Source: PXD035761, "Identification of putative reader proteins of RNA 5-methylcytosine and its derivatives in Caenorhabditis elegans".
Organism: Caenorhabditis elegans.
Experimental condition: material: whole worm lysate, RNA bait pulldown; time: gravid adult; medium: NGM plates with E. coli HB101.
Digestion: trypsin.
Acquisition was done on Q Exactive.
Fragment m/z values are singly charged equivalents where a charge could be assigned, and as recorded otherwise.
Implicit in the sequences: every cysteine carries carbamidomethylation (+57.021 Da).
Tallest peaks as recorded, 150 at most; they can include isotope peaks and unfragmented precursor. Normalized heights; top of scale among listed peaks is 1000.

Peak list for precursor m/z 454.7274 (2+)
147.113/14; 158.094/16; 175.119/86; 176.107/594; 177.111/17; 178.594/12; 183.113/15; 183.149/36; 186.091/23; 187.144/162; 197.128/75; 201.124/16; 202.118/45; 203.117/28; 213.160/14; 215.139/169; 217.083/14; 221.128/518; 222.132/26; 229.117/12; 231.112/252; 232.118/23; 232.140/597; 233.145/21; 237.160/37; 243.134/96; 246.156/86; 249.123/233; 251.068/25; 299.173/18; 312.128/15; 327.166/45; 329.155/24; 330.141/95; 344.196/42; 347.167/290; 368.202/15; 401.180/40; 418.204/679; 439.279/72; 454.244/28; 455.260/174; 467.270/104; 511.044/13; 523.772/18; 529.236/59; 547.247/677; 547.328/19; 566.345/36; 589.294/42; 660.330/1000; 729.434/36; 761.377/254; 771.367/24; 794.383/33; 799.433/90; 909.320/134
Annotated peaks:
175.119: y1
232.140: y2
347.167: y3
418.204: y4
547.247: y5
660.330: y6
761.377: y7
249.123: b2
158.094: y1-NH3
329.155: y3-H2O
330.141: y3-NH3
401.180: y4-NH3
529.236: y5-H2O
231.112: b2-H2O
344.196: b3-H2O
221.128: a2
187.144: int(TL-CO)
197.128: int(TL-H2O)
215.139: int(TL)
243.134: int(LE)
222.132: a2 M+1
232.118: b2-H2O M+1
233.145: y2 M+1
Peptide call: FTLEAN(+0.98)GR, 99%
Share of listed intensity explained: 74%
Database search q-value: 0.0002
Protein's organism: Caenorhabditis elegans
Neutral mass: 907.440 Da